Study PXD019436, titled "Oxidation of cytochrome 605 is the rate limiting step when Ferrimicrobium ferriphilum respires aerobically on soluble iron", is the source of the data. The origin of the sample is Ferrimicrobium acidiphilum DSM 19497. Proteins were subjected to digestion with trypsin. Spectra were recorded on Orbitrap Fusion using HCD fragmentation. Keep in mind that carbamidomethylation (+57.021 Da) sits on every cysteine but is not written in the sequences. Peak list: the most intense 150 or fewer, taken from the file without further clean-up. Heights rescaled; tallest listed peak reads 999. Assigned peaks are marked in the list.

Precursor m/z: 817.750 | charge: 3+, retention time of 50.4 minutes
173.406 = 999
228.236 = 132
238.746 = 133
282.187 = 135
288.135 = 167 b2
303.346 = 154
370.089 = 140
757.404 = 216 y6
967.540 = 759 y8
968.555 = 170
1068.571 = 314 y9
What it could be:
1. TWFTYNELSQITPLPIAWDR [0.60]